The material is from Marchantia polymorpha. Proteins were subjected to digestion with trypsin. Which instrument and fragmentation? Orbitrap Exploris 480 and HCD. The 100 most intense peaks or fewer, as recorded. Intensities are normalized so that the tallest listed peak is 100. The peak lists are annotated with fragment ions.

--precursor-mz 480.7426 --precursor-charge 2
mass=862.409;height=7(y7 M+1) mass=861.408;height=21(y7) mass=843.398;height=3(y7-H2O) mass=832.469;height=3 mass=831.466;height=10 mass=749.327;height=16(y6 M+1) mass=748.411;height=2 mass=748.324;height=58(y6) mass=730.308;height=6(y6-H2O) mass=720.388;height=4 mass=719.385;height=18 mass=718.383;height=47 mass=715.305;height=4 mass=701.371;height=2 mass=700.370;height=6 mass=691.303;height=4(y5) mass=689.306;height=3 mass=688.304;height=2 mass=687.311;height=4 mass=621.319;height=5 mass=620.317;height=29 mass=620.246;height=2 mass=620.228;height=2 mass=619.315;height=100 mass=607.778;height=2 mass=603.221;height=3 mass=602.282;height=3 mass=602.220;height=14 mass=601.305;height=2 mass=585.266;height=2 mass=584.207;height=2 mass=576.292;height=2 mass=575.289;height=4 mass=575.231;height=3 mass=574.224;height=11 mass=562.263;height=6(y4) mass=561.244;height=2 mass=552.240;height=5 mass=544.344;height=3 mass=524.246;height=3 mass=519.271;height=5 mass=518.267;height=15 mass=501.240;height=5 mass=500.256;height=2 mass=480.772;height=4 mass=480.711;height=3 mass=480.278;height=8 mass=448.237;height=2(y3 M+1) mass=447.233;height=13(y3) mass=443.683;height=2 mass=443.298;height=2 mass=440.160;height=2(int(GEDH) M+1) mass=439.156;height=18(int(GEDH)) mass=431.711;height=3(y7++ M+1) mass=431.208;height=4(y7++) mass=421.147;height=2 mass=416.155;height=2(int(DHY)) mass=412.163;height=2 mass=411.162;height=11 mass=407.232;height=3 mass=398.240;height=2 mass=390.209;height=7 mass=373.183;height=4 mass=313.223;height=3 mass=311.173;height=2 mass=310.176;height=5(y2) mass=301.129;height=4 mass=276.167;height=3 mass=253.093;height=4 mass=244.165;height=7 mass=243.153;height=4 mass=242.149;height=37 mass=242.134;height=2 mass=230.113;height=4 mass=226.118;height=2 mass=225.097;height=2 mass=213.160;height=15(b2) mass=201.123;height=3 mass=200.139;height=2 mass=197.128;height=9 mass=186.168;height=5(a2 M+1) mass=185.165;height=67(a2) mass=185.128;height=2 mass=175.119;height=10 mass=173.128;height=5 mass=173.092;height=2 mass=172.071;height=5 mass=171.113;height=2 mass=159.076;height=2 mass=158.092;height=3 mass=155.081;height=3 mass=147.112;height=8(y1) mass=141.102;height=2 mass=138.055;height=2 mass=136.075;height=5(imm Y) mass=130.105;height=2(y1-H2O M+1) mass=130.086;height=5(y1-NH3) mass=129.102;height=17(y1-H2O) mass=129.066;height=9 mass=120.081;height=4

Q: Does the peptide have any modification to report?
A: No, there is none to report.

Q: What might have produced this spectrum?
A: VLGEDHYK, 99%

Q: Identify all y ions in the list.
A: y1, y2, y3, y4, y5, y6 and y7.

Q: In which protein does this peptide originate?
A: ATP synthase subunit beta (AXG93_1502s1050, A0A176WFE7), residues 443 to 450.

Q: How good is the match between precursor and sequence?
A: The calculated m/z comes out at 480.7429, for an error of -0.6 ppm.